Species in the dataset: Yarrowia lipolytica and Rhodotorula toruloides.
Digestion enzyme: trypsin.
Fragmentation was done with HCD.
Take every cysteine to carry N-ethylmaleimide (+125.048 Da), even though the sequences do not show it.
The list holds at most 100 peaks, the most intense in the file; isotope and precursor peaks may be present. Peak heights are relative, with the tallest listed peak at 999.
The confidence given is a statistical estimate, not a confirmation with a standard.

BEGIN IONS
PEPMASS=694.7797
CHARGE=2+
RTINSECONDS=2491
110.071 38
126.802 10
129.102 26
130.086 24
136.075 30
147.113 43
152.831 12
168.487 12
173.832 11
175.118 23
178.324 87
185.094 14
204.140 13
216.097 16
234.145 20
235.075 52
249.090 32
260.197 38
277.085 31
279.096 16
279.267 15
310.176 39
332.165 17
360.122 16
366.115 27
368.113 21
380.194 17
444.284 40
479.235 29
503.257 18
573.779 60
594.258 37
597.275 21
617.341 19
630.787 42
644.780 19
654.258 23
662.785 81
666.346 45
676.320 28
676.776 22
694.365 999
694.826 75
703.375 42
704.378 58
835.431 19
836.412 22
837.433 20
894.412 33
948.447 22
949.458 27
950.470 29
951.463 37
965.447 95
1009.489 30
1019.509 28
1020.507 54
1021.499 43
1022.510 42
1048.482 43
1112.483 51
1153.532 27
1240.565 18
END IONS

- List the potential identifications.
  M[+15.9949]EM[+15.9949]ACDQLYK (confidence 0.99)

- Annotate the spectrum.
  y1: 147.113
y2: 310.176
y5: 666.346
y6: 894.412
y7: 965.447
y8: 1112.483
b2: 277.085
y1-H2O: 129.102
y1-NH3: 130.086
y8-CH4SO: 1048.482
b3-CH4SO: 360.122
a2: 249.090
parent-CH4SO 2+: 662.785
Y immonium: 136.075

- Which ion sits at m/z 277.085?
  The ion at m/z 277.085 is b2, corresponding to the first 2 residues (ME), charge 1+.

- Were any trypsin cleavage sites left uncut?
  Missed sites: 0.

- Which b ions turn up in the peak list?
  b2.

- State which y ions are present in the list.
  y1, y2, y5, y6, y7 and y8.